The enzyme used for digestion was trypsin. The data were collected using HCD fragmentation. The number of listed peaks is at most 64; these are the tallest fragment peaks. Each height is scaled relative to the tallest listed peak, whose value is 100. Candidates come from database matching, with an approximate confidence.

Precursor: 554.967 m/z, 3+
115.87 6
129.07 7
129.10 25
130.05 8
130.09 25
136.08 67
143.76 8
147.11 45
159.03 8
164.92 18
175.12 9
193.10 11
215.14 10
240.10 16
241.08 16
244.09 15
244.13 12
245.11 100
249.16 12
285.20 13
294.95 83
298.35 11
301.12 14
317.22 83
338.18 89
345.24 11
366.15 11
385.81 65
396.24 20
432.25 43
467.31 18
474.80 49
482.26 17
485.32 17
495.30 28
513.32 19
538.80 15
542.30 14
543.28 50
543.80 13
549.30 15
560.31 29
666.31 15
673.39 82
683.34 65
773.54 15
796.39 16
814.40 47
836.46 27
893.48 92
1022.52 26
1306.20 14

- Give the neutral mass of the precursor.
  It comes to 1661.879 Da, via (m/z − 1.00728) × 3.

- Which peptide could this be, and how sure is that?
  #1 RKVEQEGYLQDGIK | 99%

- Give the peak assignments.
  y1-H2O = 129.10; y1-NH3 = 130.09; imm(Y) = 136.08; y1 = 147.11; int(QD) = 244.09; b2 = 285.20; int(QDG) = 301.12; y3 = 317.22; y4 = 432.25; a4 = 485.32; b4-H2O = 495.30; b4 = 513.32; y5-H2O = 542.30; y5-NH3 = 543.28; p-NH3+++ = 549.30; y5 = 560.31; y6 = 673.39; y7 = 836.46; y8 = 893.48; y9 = 1022.52

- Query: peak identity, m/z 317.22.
  m/z 317.22 is due to y3, that is, the last 3 residues (GIK), charge 1+.